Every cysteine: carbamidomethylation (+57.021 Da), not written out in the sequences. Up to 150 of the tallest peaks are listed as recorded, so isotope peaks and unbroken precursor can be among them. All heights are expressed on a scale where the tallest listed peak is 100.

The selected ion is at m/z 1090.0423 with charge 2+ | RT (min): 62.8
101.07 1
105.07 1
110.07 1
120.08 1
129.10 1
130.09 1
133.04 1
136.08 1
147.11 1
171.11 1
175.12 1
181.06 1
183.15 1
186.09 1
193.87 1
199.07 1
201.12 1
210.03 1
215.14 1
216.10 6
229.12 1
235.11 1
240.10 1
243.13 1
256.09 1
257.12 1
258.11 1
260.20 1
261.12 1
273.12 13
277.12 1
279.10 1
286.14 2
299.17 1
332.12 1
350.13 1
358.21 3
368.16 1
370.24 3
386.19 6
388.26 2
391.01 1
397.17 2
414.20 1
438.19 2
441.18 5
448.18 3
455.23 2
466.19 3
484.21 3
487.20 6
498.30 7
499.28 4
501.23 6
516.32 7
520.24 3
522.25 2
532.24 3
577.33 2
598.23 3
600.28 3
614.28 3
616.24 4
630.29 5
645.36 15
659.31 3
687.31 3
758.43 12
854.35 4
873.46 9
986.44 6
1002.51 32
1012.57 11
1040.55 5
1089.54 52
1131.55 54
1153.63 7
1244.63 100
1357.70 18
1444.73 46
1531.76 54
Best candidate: SQGLDFSSILEEDIEQQLK (prob. 99%)
Formula: C94H151N23O36 | Calculated mass: 2178.0692 Da | Precursor mass error: +0.4 ppm | Bond coverage: 16 of 18 | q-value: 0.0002 | Residues whose order the peaks leave open: S1-Q2, L4-D5
Marked peaks: 101.07 immonium Q | 120.08 immonium F | 129.10 y(1)-H2O | 130.09 y(1)-NH3 | 147.11 y(1) | 171.11 internal GL | 186.09 internal QG | 199.07 b(2)-NH3 | 201.12 internal SI | 215.14 internal LE-CO | 216.10 b(2) | 229.12 internal LD | 235.11 internal FS | 240.10 internal EQ-H2O | 243.13 internal LE | 256.09 b(3)-NH3 | 257.12 internal QQ | 258.11 internal EQ | 260.20 y(2) | 273.12 b(3) | 286.14 internal GLD | 299.17 internal QGL | 332.12 internal DFS-H2O | 350.13 internal DFS | 370.24 y(3)-H2O | 388.26 y(3) | 414.20 internal QGLD | 484.21 b(5)-NH3 | 487.20 internal LEED | 499.28 y(4)-NH3 | 501.23 b(5) | 516.32 y(4) | 630.29 b(6)-H2O | 645.36 y(5) | 758.43 y(6) | 873.46 y(7) | 1002.51 y(8) | 1131.55 y(9) | 1244.63 y(10) | 1357.70 y(11) | 1444.73 y(12) | 1531.76 y(13)

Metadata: Species sampled: Polytomella sp. SAG 198.80. Sample details: strain: SAG 198.80; material: cells; medium: HAP medium with acetate (1 gC/L); time: exponential growth phase. The proteins underwent trypsin digestion. Source instrument: Q Exactive HF.